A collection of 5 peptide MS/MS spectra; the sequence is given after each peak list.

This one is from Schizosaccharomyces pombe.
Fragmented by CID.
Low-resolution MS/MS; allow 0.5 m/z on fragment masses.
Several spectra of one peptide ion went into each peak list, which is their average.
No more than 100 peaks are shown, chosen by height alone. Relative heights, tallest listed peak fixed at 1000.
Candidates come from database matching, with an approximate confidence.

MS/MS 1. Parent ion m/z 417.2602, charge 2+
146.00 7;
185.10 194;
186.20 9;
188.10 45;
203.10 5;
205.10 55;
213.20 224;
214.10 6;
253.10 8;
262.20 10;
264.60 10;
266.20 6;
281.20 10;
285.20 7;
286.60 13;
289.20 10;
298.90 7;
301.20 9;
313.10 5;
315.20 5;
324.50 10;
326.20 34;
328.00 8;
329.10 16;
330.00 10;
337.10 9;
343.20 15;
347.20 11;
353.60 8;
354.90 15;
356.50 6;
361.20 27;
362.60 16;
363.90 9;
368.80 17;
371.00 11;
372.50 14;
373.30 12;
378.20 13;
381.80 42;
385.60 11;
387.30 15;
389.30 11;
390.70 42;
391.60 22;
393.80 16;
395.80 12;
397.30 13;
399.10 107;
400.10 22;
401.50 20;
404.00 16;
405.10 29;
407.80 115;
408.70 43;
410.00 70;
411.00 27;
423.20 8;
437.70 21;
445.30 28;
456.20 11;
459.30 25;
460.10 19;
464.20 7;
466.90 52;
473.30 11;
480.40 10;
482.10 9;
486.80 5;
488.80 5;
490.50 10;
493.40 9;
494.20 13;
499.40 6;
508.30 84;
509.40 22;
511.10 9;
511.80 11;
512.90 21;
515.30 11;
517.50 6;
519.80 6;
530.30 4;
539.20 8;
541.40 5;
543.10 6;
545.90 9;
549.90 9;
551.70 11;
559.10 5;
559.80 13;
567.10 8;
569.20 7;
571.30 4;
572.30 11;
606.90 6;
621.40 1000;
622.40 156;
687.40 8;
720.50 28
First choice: LVLFVDK, probability 0.98
Residues the ladder does not order: V5-K7
Peak labels: 621.40 y5+ | 213.20 b2+ | 185.10 a2+ | 622.40 y5+ 13C | 508.30 y4+ | 326.20 b3+ | 720.50 y6+ | 445.30 a4+ | 361.20 y3+ | 509.40 y4+ 13C

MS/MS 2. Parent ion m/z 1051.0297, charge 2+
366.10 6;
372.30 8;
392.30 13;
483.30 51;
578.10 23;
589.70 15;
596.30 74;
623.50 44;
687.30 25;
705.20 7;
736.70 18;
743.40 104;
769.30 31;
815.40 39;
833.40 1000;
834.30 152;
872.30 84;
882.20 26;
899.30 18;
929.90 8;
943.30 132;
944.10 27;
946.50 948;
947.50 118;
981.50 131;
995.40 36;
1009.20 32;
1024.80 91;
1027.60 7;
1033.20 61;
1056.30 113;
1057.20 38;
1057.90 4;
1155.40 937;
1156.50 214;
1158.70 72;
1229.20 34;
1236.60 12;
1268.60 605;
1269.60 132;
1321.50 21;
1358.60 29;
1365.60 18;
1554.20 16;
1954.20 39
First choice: Q[Gln->pyro-Glu]IEELFEAIVLPM[Oxidation]QQADK, probability 0.99
Residues the ladder does not order: I2-E4, M13-K18
Peak labels: 833.40 y7+ | 946.50 y8+ | 1155.40 b10+ | 1268.60 b11+ | 1156.50 b10+ 13C | 834.30 y7+ 13C | 943.30 b8+ | 1269.60 b11+ 13C | 947.50 y8+ 13C | 1056.30 b9+ | 743.40 b6+ | 872.30 b7+ | 596.30 b5+ | 1158.70 y10+ | 483.30 b4+ | 815.40 y7-H2O+ | 1057.20 b9+ 13C | 995.40 y17++ | 1358.60 y12+ | 578.10 b5-H2O+ | 1365.60 b12+

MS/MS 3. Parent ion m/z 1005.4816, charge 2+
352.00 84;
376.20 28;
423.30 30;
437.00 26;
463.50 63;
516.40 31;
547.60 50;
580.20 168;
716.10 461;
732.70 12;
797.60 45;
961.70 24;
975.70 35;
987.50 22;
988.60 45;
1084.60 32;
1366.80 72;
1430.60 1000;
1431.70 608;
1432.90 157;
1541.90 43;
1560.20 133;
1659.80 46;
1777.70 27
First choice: M[Oxidation]GFVEPPNM[Oxidation]IESVEALSK, probability 0.90
Residues the ladder does not order: M1-F3, P6-M9, I10-V13, E14-K18
Peak labels: 1430.60 y13+ | 1431.70 y13+ 13C | 716.10 y13++ | 580.20 b5+ | 1560.20 y14+ | 352.00 b3+ | 547.60 y5+ | 1541.90 y14-H2O+ | 975.70 y9+ | 423.30 a4+

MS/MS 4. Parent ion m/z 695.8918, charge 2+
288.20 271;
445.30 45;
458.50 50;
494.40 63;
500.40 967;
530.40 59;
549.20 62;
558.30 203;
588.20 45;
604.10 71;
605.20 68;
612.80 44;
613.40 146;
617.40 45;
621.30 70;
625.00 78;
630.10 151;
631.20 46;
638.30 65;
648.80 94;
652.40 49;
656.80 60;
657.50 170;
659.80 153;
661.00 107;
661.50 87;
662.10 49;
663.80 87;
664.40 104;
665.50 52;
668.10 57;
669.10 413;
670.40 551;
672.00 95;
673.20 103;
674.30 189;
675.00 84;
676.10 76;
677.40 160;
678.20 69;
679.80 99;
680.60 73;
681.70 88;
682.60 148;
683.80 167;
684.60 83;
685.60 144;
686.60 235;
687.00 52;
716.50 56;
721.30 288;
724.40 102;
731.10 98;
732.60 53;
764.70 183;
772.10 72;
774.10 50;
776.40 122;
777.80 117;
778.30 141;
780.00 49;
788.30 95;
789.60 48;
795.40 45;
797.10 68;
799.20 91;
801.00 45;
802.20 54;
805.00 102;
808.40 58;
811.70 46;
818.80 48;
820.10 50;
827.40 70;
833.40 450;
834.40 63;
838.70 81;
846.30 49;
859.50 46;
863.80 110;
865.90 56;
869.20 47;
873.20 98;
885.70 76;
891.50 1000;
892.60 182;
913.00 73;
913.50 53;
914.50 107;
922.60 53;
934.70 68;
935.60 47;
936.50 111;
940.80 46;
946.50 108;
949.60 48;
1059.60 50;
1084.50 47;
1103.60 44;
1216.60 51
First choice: LAM[Oxidation]ILYGIPDIR, probability 0.99
Residues the ladder does not order: L1-M3, P9-D10
Peak labels: 891.50 b8+ | 500.40 y4+ | 670.40 y6+ | 833.40 y7+ | 721.30 b6+ | 288.20 y2+ | 558.30 b5+ | 892.60 b8+ 13C | 613.40 y5+ | 778.30 b7+ | 946.50 y8+ | 834.40 y7+ 13C | 1216.60 b11+ | 1059.60 y9+ | 652.40 y6-H2O+ | 445.30 b4+ | 1103.60 b10+

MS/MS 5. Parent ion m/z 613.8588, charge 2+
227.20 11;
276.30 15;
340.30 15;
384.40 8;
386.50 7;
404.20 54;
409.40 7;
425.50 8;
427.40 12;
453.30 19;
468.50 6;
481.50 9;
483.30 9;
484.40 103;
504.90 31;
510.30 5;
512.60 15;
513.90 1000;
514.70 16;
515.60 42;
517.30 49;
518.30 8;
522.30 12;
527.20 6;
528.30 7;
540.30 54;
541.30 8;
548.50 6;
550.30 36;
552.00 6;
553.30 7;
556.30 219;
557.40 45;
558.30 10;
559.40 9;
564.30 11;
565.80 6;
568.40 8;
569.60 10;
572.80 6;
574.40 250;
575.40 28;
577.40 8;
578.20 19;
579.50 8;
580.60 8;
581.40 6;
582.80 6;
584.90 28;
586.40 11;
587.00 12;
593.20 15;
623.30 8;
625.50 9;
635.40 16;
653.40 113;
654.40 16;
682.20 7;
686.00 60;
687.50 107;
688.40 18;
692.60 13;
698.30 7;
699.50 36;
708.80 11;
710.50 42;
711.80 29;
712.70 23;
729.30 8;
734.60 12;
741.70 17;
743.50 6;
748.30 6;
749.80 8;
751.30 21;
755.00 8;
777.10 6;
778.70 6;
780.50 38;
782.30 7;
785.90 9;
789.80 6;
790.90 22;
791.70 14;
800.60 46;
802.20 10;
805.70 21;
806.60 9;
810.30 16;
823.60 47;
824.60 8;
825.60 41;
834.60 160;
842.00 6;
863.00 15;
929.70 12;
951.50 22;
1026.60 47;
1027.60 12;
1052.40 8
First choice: ISPELIGIQTR, probability 0.99
Residues the ladder does not order: I1-S2, P3-E4, T10-R11
Peak labels: 513.90 y9++ | 574.40 y5+ | 556.30 y5-H2O+ | 653.40 b6+ | 687.50 y6+ | 404.20 y3+ | 540.30 b5+ | 517.30 y4+ | 1026.60 y9+ | 823.60 b8+ | 800.60 y7+ | 710.50 b7+ | 504.90 y9-H2O++ | 575.40 y5+ 13C | 951.50 b9+ | 688.40 y6+ 13C | 654.40 b6+ 13C | 1027.60 y9+ 13C | 518.30 y4+ 13C | 824.60 b8+ 13C | 541.30 b5+ 13C